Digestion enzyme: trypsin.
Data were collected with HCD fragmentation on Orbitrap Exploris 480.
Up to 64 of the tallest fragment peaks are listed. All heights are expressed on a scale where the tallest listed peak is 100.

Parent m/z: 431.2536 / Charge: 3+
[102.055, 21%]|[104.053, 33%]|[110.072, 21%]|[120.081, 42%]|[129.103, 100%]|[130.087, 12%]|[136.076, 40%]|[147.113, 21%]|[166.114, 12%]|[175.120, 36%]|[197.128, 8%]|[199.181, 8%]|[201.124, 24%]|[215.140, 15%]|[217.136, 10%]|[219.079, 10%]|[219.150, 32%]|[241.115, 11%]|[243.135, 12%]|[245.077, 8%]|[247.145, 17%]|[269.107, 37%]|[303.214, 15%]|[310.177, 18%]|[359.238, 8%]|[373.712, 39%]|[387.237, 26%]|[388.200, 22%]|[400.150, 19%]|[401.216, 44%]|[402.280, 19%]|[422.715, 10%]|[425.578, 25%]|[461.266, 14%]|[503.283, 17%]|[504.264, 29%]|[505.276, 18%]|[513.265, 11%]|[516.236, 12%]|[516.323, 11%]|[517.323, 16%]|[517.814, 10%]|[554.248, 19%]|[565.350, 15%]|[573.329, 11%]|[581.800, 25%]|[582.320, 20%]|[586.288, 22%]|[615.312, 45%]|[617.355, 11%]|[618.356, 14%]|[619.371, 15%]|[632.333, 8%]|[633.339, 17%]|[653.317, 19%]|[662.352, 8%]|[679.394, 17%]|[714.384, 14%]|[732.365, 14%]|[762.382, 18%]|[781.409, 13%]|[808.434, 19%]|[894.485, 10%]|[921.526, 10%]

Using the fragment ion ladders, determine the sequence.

Neutral mass 1290.739 Da (precursor m/z 431.2536, 3+).

Here is the y series, read from the C-terminus and starting from water plus a proton (19.018):
y1 175.120: +156.102 = R
y2 303.214: +128.094 = K
y3 402.280: +99.066 = V
y4 565.350: +163.070 = Y
y5 679.394: +114.044 = N
y6 808.434: +129.040 = E
y7 921.526: +113.092 = L/I
Gap between the last y ion and the whole peptide (MH+): 370.22 = unidentified residues

These singly charged ions give only part of the sequence: [370.22]LENYVKR. Each L may be isoleucine.

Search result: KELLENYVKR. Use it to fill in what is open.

370.22 Da is KEL, whose residues add up to 370.222.
Total: 1290.730 Da calculated, 1290.739 Da from the precursor.

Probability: 0.99
Ion assignments:
136.076: immonium Y
175.120: y1
425.578: precursor-17(3+)
102.055: immonium E
582.320: y9(2+)
402.280: y3
808.434: y6
505.276: internal NYVK
679.394: y5
303.214: y2
565.350: y4
461.266: y7(2+)
573.329: y9-18(2+)
241.115: b2-17
921.526: y7
662.352: y5-17
Another precursor seems to contribute: MHMLKVDEYK, 3+, precursor 431.88. Ions: y1 147.113, b2 269.107, y2 310.177, b3 400.150, y4 554.248, y5 653.317, y6 781.409